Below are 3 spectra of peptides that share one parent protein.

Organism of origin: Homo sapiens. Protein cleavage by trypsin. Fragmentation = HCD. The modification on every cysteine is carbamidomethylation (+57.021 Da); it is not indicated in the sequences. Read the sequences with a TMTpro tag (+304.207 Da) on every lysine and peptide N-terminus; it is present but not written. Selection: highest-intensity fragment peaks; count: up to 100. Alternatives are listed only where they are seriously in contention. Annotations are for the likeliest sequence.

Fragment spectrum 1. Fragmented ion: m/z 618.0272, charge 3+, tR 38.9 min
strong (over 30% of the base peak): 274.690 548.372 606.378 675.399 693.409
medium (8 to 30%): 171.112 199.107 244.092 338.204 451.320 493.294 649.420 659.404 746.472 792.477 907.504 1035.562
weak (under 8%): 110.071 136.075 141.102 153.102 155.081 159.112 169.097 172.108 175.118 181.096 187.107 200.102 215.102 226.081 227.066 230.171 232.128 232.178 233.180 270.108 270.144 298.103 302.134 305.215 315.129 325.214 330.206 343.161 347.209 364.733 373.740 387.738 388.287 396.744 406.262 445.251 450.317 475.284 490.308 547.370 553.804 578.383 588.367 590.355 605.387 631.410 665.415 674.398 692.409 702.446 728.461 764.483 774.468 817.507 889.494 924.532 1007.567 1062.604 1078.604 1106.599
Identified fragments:
451.320	y1 +K
548.372	y2 +P
274.690	y2(2+)
649.420	y3 +T
325.214	y3(2+)
746.472	y4 +P
373.740	y4(2+)
817.507	y5 +A
406.262	b1 +T
493.294	b2 +S
606.378	b3 +L
693.409	b4 +S
792.477	b5 +V
907.504	b6 +D
1035.562	b7 +Q
1106.599	b8 +A
631.410	y3-H2O
728.461	y4-H2O
364.733	y4-H2O(2+)
475.284	b2-H2O
588.367	b3-H2O
675.399	b4-H2O
774.468	b5-H2O
889.494	b6-H2O
578.383	a3
665.415	a4
764.483	a5
1007.567	a7
1078.604	a8
141.102	int AP-CO
159.112	int SV-CO
169.097	int AP
171.112	int PT-CO
172.108	int QA-CO
181.096	int PT-H2O
187.107	int SV
199.107	int PT
200.102	int QA
215.102	int VD
244.092	int DQ
270.144	int APT
302.134	int SVD
315.129	int DQA
343.161	int VDQ
305.215	whole tag
Peptide candidates:
- TSLSVDQAPTPK (confident, 99%)

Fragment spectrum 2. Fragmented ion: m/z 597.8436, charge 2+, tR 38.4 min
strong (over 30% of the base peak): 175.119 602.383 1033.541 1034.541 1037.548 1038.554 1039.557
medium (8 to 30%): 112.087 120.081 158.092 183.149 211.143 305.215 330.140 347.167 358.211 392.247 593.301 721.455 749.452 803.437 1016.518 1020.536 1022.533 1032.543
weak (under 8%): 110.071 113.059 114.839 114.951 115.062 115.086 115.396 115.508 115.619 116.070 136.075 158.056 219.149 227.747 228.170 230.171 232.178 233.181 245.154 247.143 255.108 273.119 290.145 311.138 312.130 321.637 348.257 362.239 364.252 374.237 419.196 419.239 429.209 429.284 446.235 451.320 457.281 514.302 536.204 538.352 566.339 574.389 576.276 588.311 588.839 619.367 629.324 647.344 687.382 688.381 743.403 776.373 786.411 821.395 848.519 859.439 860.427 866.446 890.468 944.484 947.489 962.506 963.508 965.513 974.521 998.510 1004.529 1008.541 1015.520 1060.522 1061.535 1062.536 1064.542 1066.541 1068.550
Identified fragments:
175.119	y1 +R
290.145	y2 +D
347.167	y3 +G
446.235	y4 +V
593.301	y5 +F
803.437	y7 +PL
392.247	b1 +S
602.383	b3 +PL
749.452	b4 +F
848.519	b5 +V
158.092	y1-NH3
273.119	y2-NH3
330.140	y3-NH3
429.209	y4-NH3
576.276	y5-NH3
688.381	y6-H2O
786.411	y7-NH3
364.252	a1
574.389	a3
721.455	a4
588.839	precursor-H2O(2+)
358.211	int PLF
457.281	int PLFV
514.302	int PLFVG
629.324	int PLFVGD
112.087	imm(R-NH3)
120.081	imm(F)
305.215	whole tag
Peptide candidates:
- SPLFVGDR (confident, 99%)

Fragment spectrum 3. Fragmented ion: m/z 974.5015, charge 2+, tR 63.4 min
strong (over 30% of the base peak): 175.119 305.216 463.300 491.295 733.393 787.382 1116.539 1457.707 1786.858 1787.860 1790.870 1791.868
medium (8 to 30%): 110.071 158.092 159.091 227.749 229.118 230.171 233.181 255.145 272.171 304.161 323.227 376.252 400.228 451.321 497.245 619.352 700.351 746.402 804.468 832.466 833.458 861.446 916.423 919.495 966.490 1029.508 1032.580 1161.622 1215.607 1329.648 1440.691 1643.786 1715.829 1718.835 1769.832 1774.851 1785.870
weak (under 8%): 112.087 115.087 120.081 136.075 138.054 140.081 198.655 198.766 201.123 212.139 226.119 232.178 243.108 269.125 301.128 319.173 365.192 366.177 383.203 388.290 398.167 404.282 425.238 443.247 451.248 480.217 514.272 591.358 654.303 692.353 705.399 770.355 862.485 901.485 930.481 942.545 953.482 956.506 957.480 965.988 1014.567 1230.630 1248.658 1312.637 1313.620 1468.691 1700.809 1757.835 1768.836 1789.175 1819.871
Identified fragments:
175.119	y1 +R
272.171	y2 +P
400.228	y3 +Q
514.272	y4 +N
700.351	y5 +W
787.382	y6 +S
916.423	y7 +E
1029.508	y8 +L
1116.539	y9 +S
1215.607	y10 +V
1329.648	y11 +N
1457.707	y12 +Q
491.295	b1 +W
619.352	b2 +Q
733.393	b3 +N
832.466	b4 +V
919.495	b5 +S
1032.580	b6 +L
1161.622	b7 +E
1248.658	b8 +S
158.092	y1-NH3
255.145	y2-NH3
383.203	y3-NH3
497.245	y4-NH3
770.355	y6-NH3
1312.637	y11-NH3
1440.691	y12-NH3
901.485	b5-H2O
1014.567	b6-H2O
1230.630	b8-H2O
463.300	a1
591.358	a2
705.399	a3
804.468	a4
965.988	precursor-NH3(2+)
201.123	int SL
226.119	int QP
243.108	int QN
301.128	int WN
112.087	imm(R-NH3)
159.091	imm(W)
305.216	whole tag
966.490	precursor-NH3(2+)+i
Peptide candidates:
- WQNVSLESWNQPR (confident, 99%)

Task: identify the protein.
Junctional cadherin 5-associated protein (JCAD, Q9P266).

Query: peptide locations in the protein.
WQNVSLESWNQPR (181-193), TSLSVDQAPTPK (767-778), SPLFVGDR (1156-1163).

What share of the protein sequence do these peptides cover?
The peptides cover 33 of the 1359 residues, i.e. 2%.